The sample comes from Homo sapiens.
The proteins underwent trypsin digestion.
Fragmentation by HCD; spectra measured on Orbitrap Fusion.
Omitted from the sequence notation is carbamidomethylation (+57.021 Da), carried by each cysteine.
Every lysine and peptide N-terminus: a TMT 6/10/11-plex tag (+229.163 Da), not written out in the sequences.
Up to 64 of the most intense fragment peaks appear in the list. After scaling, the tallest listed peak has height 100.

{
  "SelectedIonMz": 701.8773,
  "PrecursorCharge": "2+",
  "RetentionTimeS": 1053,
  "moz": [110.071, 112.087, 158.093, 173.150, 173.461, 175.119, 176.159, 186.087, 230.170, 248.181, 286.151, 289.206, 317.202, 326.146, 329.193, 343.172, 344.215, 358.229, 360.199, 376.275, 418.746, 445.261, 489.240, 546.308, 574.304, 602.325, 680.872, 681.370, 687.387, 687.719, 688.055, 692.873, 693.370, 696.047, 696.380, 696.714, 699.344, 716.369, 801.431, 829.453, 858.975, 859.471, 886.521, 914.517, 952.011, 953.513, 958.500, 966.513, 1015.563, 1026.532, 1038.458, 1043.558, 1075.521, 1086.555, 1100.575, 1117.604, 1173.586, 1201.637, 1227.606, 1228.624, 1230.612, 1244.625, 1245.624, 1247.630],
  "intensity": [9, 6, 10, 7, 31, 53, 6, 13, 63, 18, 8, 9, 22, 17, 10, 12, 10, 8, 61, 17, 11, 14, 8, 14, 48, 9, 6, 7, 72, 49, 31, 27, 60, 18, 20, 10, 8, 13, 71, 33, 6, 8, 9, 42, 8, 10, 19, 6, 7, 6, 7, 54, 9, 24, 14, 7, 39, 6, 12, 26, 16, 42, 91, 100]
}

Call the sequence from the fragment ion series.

The precursor has m/z 701.8773 and charge 2+, which gives a neutral mass of 1401.740 Da.

y series | from C-terminus | start H2O + H+ (19.018):
y1 175.119: +156.101 = R
y3 360.199: +185.080 = a gap (could be A + N, or G + Q, in either order)
y4 489.240: +129.041 = E
y5 602.325: +113.085 = L/I
y6 716.369: +114.044 = N
y7 829.453: +113.084 = L/I
y8 958.500: +129.047 = E
y9 1086.555: +128.055 = Q
From the end of the y ladder to the whole peptide (MH+): 316.19 = S with the terminal +229.16

From the N-terminus, the b series, with one proton (1.007) as its origin:
b1 317.202: +316.195 = S with the terminal +229.16
b2 445.261: +128.059 = Q
b3 574.304: +129.043 = E
b4 687.387: +113.083 = L/I
b5 801.431: +114.044 = N
b6 914.517: +113.086 = L/I
b7 1043.558: +129.041 = E
b8 1100.575: +57.017 = G
Delta (MH+ - H2O - last b): 284.16 = a gap (could be Q + R, in either order)

b 1100.575 plus y 175.119 differs from the neutral mass plus two protons by 128.06 = Q

The spectrum matches SQELNLEGQR, whose calculated mass is 1401.741 Da. The mass differences alone cannot distinguish L from I.

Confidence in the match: secure, 99%
Fragment matches:
  112.087 imm. R-NH3
  158.093 y1-NH3
  175.119 y1
  186.087 int GQ
  230.170 cleaved tag
  286.151 y2-NH3
  289.206 a1
  317.202 b1
  343.172 y3-NH3
  360.199 y3
  445.261 b2
  489.240 y4
  546.308 a3
  574.304 b3
  602.325 y5
  687.387 b4
  692.873 prec-H2O²⁺
  693.370 prec-NH3²⁺
  699.344 y6-NH3
  716.369 y6
  801.431 b5
  829.453 y7
  886.521 a6
  914.517 b6
  958.500 y8
  1015.563 a7
  1026.532 b7-NH3
  1043.558 b7
  1086.555 y9
  1100.575 b8